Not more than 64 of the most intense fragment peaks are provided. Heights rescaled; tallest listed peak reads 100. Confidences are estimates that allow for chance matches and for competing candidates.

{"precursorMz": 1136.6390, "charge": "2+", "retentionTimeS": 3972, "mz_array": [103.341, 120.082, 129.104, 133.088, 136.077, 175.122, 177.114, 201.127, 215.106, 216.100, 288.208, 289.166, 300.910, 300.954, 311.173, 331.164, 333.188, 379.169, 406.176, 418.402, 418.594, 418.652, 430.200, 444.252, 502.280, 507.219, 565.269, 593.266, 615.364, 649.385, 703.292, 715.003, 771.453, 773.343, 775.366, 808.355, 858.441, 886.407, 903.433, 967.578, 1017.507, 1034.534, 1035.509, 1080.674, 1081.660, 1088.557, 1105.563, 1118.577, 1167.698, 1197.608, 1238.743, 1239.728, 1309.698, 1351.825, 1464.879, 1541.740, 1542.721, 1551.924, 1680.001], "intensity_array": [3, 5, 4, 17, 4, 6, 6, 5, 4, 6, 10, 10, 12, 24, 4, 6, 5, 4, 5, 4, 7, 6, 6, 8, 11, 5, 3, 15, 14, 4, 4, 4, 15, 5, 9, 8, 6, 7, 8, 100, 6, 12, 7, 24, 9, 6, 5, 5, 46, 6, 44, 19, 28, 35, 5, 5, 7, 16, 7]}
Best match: DVTNYQSLLASLPVGVINVNR 0.99
Modifications: none
Precursor mass error: +18.1 ppm
Intensity explained: 63%
Bond coverage: 15 of 20
Measured neutral mass: 2271.263 Da
Peak labels:
y1 175.12
y2 289.17
y4 502.28
y5 615.36
y7 771.45
y9 967.58
y10 1080.67
y11 1167.70
y12 1238.74
y13 1351.83
y15 1551.92
y16 1680.00
b2 215.11
b4 430.20
b5 593.27
b7 808.36
b9 1034.53
b10 1105.56
b8-H2O 903.43
b9-NH3 1017.51
b10-NH3 1088.56
a5 565.27
internal VT 201.13
internal TN 216.10
internal TNY 379.17
internal NYQ 406.18
immonium Y 136.08

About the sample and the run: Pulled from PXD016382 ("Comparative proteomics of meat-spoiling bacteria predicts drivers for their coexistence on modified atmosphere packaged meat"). The sample: material: bacterial cells; medium: meat simulation medium; time: exponential growth phase. The peptides come from proteins digested with trypsin. The measurements used Q Exactive HF-X as the mass spectrometer and HCD for fragmentation.